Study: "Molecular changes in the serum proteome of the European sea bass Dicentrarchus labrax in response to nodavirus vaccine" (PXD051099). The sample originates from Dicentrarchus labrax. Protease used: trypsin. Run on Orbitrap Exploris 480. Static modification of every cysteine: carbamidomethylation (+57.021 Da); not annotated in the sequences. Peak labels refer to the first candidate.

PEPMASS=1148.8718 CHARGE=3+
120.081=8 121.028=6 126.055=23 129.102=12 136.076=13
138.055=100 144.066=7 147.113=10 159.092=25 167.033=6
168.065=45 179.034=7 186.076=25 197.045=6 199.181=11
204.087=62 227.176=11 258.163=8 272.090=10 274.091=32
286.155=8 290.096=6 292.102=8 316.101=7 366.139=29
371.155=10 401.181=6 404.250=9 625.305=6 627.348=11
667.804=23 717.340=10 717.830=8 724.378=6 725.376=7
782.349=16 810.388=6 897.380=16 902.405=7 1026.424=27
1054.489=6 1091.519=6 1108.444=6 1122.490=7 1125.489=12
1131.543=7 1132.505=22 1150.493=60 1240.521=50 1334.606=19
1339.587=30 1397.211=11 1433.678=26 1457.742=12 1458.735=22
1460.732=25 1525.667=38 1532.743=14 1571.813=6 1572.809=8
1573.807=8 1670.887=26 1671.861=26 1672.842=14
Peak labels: 147.11 [y1 +K], 404.25 [y4 +GSL], 782.35 [y7 +SCM], 897.38 [y8 +D], 227.18 [b2 +IL], 1091.52 [b9], 1334.61 [b11 +NE], 667.80 [b11^2+], 1433.68 [b12 +V], 717.34 [b12^2+], 1532.74 [b13 +V], 810.39 [b14^2+ +S], 129.10 [y1-18], 902.41 [b16-18^2+], 199.18 [a2], 136.08 [Y immonium], 159.09 [W immonium]
Leading candidate: ILAYYHTNN[+0.9840]NEVVSDSVWVDVKDSCMGSLK (0.50); or ILAYYHTN[+0.9840]NNEVVSDSVWVDVKDSCMGSLK (0.30); or anything else (0.20)
These differ only in where the modification sits.
Observed mass: 3443.594 Da